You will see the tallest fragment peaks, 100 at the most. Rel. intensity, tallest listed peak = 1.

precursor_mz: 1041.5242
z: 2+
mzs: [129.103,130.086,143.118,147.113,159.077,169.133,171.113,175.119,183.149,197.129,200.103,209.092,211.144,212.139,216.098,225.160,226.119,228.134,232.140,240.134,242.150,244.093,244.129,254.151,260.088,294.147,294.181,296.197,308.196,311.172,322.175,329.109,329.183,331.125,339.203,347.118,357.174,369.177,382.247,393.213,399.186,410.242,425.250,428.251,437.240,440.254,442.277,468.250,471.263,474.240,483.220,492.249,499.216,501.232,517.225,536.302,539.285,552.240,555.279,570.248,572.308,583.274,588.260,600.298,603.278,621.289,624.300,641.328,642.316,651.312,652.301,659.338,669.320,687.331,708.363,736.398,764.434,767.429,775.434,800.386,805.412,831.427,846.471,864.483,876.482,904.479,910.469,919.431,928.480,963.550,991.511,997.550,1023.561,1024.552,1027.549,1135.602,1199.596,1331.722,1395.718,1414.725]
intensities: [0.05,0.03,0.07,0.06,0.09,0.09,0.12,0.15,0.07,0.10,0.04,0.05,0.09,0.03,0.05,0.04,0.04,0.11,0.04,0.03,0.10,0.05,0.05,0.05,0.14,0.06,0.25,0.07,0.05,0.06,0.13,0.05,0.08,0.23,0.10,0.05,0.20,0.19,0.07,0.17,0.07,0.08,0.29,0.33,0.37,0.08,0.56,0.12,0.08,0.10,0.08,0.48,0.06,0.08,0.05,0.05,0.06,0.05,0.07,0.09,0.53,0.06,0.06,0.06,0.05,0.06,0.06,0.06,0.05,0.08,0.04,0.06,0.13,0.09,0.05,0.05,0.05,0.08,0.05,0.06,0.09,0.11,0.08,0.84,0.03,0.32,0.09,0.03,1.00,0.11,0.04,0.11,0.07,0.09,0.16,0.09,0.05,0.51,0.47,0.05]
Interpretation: GLASGDSVPVGDVPPLEPTM[Oxidation]K
Confidence: 99%
Modified residues: oxidation on M20 | Chemical formula: C90H148N22O32S | Error: -0.6 ppm | Share of listed intensity explained: 58% | Cleavage: one end was not made by the enzyme
Ions assigned: 129.10 y1-18 | 130.09 y1-17 | 143.12 a2 | 147.11 y1 | 171.11 b2 | 216.10 internal-ASG | 242.15 b3 | 254.15 internal-PVG | 260.09 internal-SGD | 294.15 y2 | 294.18 internal-VPP | 296.20 internal-VPV | 308.20 internal-PPL | 311.17 b4-18 | 329.18 b4 | 331.13 internal-ASGD | 347.12 internal-SGDS | 369.18 internal-PVGD | 399.19 internal-DSVP | 428.25 y4-64 | 437.24 internal-PPLE | 474.24 y4-18 | 483.22 b6-18 | 492.25 y4 | 501.23 b6 | 570.25 b7-18 | 588.26 b7 | 600.30 y11^2 | 603.28 y5-18 | 621.29 y5 | 641.33 y12-17^2 | 659.34 a8 | 669.32 b8-18 | 687.33 b8 | 767.43 y7-64 | 831.43 y7 | 864.48 y8-64 | 910.47 y8-18 | 928.48 y8 | 963.55 y9-64 | 1027.55 y9 | 1135.60 y11-64 | 1199.60 y11 | 1331.72 y13-64 | 1395.72 y13

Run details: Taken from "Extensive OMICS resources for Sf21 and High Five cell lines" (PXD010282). Species in the dataset: Spodoptera frugiperda and Trichoplusia ni. Digestion protease: trypsin. Fragment m/z values are singly charged equivalents where a charge could be assigned, and as recorded otherwise.